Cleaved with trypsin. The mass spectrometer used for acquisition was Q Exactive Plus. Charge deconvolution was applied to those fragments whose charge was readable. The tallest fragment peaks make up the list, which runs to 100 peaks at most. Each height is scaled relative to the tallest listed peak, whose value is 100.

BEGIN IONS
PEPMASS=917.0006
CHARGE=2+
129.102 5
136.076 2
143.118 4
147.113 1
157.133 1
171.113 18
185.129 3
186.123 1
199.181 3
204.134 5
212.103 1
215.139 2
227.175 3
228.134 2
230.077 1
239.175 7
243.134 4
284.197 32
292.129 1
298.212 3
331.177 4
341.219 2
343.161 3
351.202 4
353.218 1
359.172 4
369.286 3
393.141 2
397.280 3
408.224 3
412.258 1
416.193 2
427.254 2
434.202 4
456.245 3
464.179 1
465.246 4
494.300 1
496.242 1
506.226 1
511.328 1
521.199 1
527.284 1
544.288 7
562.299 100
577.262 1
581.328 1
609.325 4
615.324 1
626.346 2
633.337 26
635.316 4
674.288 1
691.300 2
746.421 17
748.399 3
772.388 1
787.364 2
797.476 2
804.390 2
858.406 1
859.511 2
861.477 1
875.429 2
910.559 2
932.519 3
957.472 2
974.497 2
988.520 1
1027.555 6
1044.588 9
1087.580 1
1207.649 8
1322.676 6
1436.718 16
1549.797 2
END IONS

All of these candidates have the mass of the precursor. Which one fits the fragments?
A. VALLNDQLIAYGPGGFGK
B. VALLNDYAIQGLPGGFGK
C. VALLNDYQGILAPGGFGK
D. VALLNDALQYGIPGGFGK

VALLNDYQGILAPGGFGK (C). The b and y ion matches total 15 for A, 16 for B, 21 for C and 15 for D.

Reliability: 99%
Fragment matches:
ion	m/z
y1-H2O	129.102
imm(Y)	136.076
a2	143.118
y1	147.113
AL-CO internal	157.133
b2	171.113
AL internal	185.129
y2-H2O	186.123
LL-CO internal	199.181
y2	204.134
PGG internal	212.103
LL internal	227.175
LN internal	228.134
ND internal	230.077
b3	284.197
YQ internal	292.129
ALL internal	298.212
LLN internal	341.219
LND internal	343.161
y3	351.202
PGGF internal	359.172
a4	369.286
NDY internal	393.141
b4	397.280
y4	408.224
ALLN internal	412.258
PGGFG internal	416.193
LLND internal	456.245
DYQG internal	464.179
y5	465.246
b5-NH3	494.300
LNDY internal	506.226
b5	511.328
NDYQ internal	521.199
y6	562.299
b6-NH3	609.325
b6	626.346
y7	633.337
y8	746.421
b7-NH3	772.388
y9	859.511
b9-NH3	957.472
b9	974.497
y11-NH3	1027.555
y11	1044.588
b10	1087.580
y12	1207.649
y13	1322.676
y14	1436.718
y15	1549.797